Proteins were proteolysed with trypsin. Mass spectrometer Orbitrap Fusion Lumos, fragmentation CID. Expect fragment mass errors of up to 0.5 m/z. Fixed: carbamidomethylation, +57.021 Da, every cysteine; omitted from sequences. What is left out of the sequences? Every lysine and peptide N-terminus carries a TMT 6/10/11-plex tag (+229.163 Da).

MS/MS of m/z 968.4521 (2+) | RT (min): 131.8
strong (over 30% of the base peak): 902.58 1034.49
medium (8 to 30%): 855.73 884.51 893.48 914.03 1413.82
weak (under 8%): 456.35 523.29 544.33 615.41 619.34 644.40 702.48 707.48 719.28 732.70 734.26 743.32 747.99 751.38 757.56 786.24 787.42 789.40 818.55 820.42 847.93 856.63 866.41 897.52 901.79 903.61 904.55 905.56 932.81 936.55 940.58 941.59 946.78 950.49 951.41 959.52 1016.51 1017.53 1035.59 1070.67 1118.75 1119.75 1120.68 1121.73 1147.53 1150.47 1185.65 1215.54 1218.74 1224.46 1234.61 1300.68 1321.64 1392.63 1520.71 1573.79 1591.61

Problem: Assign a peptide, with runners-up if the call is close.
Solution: WQASSLPADDLCTEN
Match confidence: 99%

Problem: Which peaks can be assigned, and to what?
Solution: {"523.29": "y4", "751.38": "y6", "866.41": "y7", "1034.49": "y9", "1147.53": "y10", "1234.61": "y11", "1321.64": "y12", "1392.63": "y13", "544.33": "b2", "615.41": "b3", "702.48": "b4", "789.40": "b5", "902.58": "b6", "1070.67": "b8", "1185.65": "b9", "1300.68": "b10", "1413.82": "b11", "1573.79": "b12", "619.34": "y5-17", "1016.51": "y9-18", "884.51": "b6-18", "903.61": "b6 13C", "1035.59": "y9 13C"}

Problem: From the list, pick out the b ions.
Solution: b2, b3, b4, b5, b6, b8, b9, b10, b11 and b12.

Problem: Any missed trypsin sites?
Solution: There are none.